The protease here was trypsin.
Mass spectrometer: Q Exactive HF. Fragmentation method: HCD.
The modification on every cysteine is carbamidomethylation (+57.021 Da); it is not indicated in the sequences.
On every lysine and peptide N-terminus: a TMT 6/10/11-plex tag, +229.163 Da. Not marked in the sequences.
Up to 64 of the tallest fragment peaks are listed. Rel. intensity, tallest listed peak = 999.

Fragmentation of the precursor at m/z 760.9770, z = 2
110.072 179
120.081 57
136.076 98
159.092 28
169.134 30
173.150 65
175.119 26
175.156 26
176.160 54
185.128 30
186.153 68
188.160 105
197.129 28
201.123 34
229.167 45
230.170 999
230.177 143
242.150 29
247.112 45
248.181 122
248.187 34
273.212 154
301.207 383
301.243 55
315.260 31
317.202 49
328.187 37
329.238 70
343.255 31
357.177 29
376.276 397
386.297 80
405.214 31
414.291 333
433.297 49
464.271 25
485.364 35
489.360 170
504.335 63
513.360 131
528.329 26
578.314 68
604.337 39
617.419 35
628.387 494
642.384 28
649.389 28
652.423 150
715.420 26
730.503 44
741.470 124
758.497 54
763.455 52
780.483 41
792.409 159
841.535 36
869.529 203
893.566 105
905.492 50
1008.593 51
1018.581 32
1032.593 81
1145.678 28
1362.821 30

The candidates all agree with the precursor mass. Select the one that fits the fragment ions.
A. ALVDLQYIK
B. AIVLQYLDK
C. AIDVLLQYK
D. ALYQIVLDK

A, i.e. ALVDLQYIK. Matched b and y ions stand at 14 for A, 6 for B, 8 for C and 4 for D.

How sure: very high, 99%
Fragment assignments: imm Y at 136.076, cleaved tag at 230.170, internal LQ at 242.150, a1 at 273.212, b1 at 301.207, internal LVD at 328.187, internal DLQ at 357.177, y1 at 376.276, a2 at 386.297, internal LQY at 405.214, b2 at 414.291, a3 at 485.364, y2 at 489.360, b3 at 513.360, b4 at 628.387, y3 at 652.423, b5 at 741.470, y4-NH3 at 763.455, y4 at 780.483, a6 at 841.535, b6 at 869.529, y5 at 893.566, y6 at 1008.593, b7 at 1032.593, b8 at 1145.678
Further peaks fit a co-eluting peptide: SFNVDLLAGK (2+, m/z 761.46): y2 at 433.297, b2 at 464.271, y3 at 504.335, b3 at 578.314, y4 at 617.419, y5 at 730.503, b5 at 792.409, b6 at 905.492, b7 at 1018.581